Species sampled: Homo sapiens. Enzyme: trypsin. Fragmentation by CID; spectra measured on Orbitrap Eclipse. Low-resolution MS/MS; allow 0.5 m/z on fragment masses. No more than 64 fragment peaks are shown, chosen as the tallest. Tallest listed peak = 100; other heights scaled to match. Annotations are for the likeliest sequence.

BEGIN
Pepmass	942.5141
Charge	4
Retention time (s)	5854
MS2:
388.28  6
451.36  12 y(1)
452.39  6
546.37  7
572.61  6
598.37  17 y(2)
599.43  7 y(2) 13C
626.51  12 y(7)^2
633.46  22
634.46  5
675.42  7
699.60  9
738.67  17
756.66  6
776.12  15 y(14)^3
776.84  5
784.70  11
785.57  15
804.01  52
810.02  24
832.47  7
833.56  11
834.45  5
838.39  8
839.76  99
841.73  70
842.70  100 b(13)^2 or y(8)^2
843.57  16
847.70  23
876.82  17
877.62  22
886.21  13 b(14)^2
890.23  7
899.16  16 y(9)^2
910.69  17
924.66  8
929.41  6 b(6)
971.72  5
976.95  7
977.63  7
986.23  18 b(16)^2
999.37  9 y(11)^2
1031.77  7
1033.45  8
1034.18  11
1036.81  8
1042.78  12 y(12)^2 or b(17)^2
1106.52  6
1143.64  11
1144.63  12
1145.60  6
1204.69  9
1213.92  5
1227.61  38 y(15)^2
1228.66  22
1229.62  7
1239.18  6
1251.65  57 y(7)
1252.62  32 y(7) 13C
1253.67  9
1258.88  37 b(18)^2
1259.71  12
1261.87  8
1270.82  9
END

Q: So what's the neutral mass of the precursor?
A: It is 3766.027 Da, since (m/z − 1.00728) × 4 gives that value.

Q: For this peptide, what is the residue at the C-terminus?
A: K (lysine).

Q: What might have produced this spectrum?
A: (tmtpro)-FSVGFSPASEEQLSISLK(tmtpro)PYTYEFK(tmtpro), 0.99

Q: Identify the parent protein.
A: Trafficking protein particle complex subunit 10 (TRAPPC10, P48553), residues 1027 to 1051.